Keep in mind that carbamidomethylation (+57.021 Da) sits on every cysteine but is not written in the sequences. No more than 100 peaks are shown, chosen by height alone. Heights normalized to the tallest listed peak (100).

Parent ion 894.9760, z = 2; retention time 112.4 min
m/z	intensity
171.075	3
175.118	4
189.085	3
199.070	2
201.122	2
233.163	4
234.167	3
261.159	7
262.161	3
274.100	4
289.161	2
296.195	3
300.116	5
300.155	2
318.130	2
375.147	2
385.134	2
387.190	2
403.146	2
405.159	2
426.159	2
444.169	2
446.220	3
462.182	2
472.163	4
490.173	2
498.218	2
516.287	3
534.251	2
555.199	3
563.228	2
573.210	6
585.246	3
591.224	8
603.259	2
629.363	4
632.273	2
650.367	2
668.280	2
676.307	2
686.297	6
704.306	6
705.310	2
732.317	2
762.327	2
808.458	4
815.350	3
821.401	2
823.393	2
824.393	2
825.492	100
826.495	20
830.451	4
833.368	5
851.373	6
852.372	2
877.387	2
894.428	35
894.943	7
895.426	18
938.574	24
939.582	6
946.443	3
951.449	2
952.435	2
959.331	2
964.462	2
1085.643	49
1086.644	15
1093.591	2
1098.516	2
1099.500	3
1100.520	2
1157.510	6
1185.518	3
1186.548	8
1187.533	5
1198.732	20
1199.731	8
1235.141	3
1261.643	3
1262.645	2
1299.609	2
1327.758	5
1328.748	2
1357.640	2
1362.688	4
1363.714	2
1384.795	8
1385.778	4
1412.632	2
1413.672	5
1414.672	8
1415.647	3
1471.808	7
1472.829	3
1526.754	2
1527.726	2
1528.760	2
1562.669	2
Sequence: TSESGEIFIPVLNINR
Reliability: near certain, 99%
Mods: none; Calculated mass: 1787.9418 Da; Mass error: -2.4 ppm; Share of listed intensity explained: 63%; Taxon: Cricetulus griseus; Order not fixed by the main ion series: T1-S2, P10-V11, N13-I14
Identified fragments: 171.075 = b2-H2O+, 175.118 = y1+, 189.085 = b2+, 233.163 = IF-CO internal, 261.159 = IF internal, 274.100 = ESG internal, 289.161 = y2+, 300.116 = b3-H2O+, 300.155 = GEI internal, 318.130 = b3+, 403.146 = ESGE internal, 405.159 = b4+, 444.169 = b5-H2O+, 462.182 = b5+, 516.287 = y4+, 563.228 = a6+, 573.210 = b6-H2O+, 591.224 = b6+, 629.363 = y5+, 686.297 = b7-H2O+, 704.306 = b7+, 705.310 = b7+ M+1, 808.458 = y7-NH3+, 825.492 = y7+, 826.495 = y7+ M+1, 833.368 = b8-H2O+, 851.373 = b8+, 852.372 = b8+ M+1, 938.574 = y8+, 939.582 = y8+ M+1, 946.443 = b9-H2O+, 964.462 = b9+, 1085.643 = y9+, 1086.644 = y9+ M+1, 1198.732 = y10+, 1199.731 = y10+ M+1, 1327.758 = y11+, 1384.795 = y12+, 1471.808 = y13+

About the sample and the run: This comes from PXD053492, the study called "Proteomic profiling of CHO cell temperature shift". Sample source (organism): Cricetulus griseus. Sample details: strain: CHO-K1 (monoclonal antibody producing); material: cells; medium: SFM-II; treatment: 37 °C (no shift). Proteolysis: trypsin. Measured on Orbitrap Eclipse (HCD).